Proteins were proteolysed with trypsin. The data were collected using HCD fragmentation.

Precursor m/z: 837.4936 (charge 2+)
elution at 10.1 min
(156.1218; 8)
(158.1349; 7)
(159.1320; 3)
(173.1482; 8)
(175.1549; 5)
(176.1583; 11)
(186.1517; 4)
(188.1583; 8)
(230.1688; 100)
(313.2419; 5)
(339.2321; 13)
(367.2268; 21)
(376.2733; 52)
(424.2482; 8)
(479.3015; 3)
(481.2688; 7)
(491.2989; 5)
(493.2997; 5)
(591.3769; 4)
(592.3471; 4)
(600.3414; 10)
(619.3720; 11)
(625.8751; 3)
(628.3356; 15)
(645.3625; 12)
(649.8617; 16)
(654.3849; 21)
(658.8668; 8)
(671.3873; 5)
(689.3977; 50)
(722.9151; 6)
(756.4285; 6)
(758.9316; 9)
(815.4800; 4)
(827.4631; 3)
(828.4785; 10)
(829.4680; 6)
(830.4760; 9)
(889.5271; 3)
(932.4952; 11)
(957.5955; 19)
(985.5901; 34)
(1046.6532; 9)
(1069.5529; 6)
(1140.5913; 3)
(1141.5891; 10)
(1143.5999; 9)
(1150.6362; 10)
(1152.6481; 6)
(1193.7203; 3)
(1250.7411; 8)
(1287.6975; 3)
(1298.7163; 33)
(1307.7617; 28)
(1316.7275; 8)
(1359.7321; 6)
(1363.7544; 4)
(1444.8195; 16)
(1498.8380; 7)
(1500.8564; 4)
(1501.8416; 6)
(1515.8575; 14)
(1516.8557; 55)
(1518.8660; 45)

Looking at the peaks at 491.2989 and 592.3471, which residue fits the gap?
For a gap of 101.0482, the match is threonine (T), with residue mass 101.0477.

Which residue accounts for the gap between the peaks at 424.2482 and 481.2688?
The gap equals 57.0206 and corresponds to glycine (G), which has a residue mass of 57.0215.

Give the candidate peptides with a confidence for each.
[+229.1629]-HGGFK[+229.1629]PTDK[+229.1629] [firm, 99%]

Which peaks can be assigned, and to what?
230.1688 (cleaved tag), 339.2321 (a1), 367.2268 (b1), 376.2733 (y1), 424.2482 (b2), 481.2688 (b3), 491.2989 (y2), 493.2997 (b5++), 592.3471 (y3), 600.3414 (a4), 619.3720 (int(GGFK[+229.1629])), 625.8751 (y7++), 628.3356 (b4), 649.8617 (b8++), 654.3849 (y8++), 671.3873 (y4-H2O), 689.3977 (y4), 957.5955 (a5), 985.5901 (b5), 1046.6532 (y5), 1193.7203 (y6), 1250.7411 (y7), 1298.7163 (b8), 1307.7617 (y8)

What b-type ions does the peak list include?
b1, b2, b3, b4, b5 and b8.

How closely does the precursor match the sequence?
Since the calculated m/z is 837.5007, the error works out to -8.5 ppm.